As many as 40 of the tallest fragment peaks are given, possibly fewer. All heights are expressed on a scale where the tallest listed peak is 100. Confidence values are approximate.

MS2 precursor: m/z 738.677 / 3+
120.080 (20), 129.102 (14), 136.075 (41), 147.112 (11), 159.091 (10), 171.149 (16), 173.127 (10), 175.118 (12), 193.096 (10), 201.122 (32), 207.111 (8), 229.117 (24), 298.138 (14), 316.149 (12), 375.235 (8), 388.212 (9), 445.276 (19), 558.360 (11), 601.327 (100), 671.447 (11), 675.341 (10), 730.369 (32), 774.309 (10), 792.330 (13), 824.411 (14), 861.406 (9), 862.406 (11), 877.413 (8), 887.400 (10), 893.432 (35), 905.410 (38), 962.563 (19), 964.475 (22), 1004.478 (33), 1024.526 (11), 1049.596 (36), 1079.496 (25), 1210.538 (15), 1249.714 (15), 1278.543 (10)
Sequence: FFDHSGTLVMDAYEPEISR (prob. 0.99)
PTMs: none
Chemical formula: C99H144N24O32S
Calculated monoisotopic mass: 2213.0099 Da
Intensity explained: 60%
Bond coverage: 10 of 18
Protein: Signal peptidase complex subunit 2 (Spcs2, Q9CYN2)
Neutral mass: 2213.009 Da
Stretches of unproven order: F1-T7, P15-E16, I17-S18
Peak assignments:
* 120.080 = imm F
* 136.075 = imm Y
* 173.127 = int(IS-CO)
* 175.118 = y1
* 201.122 = int(IS)
* 375.235 = y3
* 601.327 = y5
* 730.369 = y6
* 774.309 = b7-H2O
* 792.330 = b7
* 877.413 = a8
* 887.400 = b8-H2O
* 893.432 = y7
* 905.410 = b8
* 964.475 = y8
* 1004.478 = b9
* 1079.496 = y9
* 1210.538 = y10
Likely co-fragmented peptide: VESLSYQLLGLQK, 2+, precursor 739.42. Ions: y1 147.112, b2 229.117, b3 316.149, y4 445.276, y5 558.360, y8 962.563, y9 1049.596, y11 1249.714

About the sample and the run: Organism of origin: Mus musculus. Sample details: extract: FFPE tissue, SDS lysis, FASP trypsin digestion. The protein sample was treated with trypsin for digestion. Mass spectrometer: Orbitrap Exploris 480.